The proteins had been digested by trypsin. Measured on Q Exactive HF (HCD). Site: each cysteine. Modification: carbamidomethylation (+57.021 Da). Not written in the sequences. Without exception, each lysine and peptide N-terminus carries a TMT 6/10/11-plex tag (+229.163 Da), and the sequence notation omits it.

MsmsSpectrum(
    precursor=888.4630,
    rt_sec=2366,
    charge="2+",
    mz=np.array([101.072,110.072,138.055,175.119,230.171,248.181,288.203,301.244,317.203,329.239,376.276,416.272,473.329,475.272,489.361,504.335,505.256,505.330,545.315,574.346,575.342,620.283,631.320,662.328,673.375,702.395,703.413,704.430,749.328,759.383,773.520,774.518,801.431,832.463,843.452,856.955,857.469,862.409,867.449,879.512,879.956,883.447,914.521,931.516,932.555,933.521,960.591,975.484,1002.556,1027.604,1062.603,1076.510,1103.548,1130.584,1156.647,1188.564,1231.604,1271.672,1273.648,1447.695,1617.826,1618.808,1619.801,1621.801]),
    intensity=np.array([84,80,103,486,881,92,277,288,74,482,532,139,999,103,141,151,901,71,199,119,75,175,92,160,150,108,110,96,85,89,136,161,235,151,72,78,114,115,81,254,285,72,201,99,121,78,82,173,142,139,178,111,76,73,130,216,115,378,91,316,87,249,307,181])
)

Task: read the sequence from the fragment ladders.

Since the precursor at m/z 888.4630 has charge 2+, its neutral mass is 1774.911 Da.

The y series is read from the C-terminus and starts from water plus a proton (19.018):
y1 175.119: +156.101 = R
y2 288.203: +113.084 = L/I
y4 505.256: +217.053 = a gap that may be C(+57.02) + G (this step gives no order)
y5 620.283: +115.027 = D
y6 749.328: +129.045 = E
y7 862.409: +113.081 = L/I
y8 975.484: +113.075 = L/I
y9 1103.548: +128.064 = Q
y10 1231.604: +128.056 = Q
y12 1447.695: +216.091 = a gap that may be D + T, or E + S (this step gives no order)
MH+ minus the last y ion: 328.22 = V with the terminal +229.16

Here is the b series, read from the N-terminus and starting from a proton (1.007):
b1 329.239: +328.232 = V with the terminal +229.16
b2 416.272: +87.033 = S
b3 545.315: +129.043 = E
b4 673.375: +128.060 = Q
b5 801.431: +128.056 = Q
b6 914.521: +113.090 = L/I
b7 1027.604: +113.083 = L/I
b8 1156.647: +129.043 = E
b9 1271.672: +115.025 = D

That gives VSEQQLLED<217.053>LR; these steps do not settle the rest. I and L are not distinguished.

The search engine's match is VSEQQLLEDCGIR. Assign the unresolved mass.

217.053 Da is C[Carbamidomethyl]G, whose residues add up to 217.052.
Whole peptide: calculated 1774.909 Da, measured 1774.911.

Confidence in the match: 0.99
Interpreted peaks:
175.12: y1+
288.20: y2+
505.26: y4+
620.28: y5+
749.33: y6+
862.41: y7+
975.48: y8+
1103.55: y9+
1231.60: y10+
1447.70: y12+
329.24: b1+
416.27: b2+
545.32: b3+
673.38: b4+
801.43: b5+
914.52: b6+
1027.60: b7+
1156.65: b8+
1271.67: b9+
301.24: a1+
879.96: prec-NH3++
101.07: immonium Q
230.17: tag ion